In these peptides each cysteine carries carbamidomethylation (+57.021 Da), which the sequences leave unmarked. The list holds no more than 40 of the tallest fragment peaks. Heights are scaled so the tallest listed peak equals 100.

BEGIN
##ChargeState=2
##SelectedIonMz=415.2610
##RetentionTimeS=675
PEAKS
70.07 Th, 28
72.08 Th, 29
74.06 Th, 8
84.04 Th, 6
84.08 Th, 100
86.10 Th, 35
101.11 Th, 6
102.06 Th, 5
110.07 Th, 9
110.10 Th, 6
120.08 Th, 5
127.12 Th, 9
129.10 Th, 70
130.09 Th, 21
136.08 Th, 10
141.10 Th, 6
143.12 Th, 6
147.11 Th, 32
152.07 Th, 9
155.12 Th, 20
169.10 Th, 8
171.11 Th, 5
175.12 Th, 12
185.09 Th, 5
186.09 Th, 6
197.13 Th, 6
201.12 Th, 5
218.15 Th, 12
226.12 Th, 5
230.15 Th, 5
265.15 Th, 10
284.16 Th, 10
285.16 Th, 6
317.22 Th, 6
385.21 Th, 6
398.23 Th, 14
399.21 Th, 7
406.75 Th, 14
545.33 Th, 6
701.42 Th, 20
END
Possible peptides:
  KGVVEVAK | 99%
Precursor error: +0.7 ppm; Matched intensity: 59%; Bond coverage: 5 of 7; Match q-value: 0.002; Measured neutral mass: 828.507 Da
Marked peaks:
- imm V, 72.08
- imm E-H2O, 84.04
- imm K-NH3, 84.08
- a1+, 101.11
- imm E, 102.06
- y1-H2O+, 129.10
- y1-NH3+, 130.09
- y1+, 147.11
- b2-NH3+, 169.10
- y2-NH3+, 201.12
- y2+, 218.15
- y3+, 317.22
- int(GVVE), 385.21
- p-NH3++, 406.75
- y5+, 545.33
- y7+, 701.42

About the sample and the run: Digested with trypsin. Precursors were fragmented using HCD; instrument: Q Exactive Plus.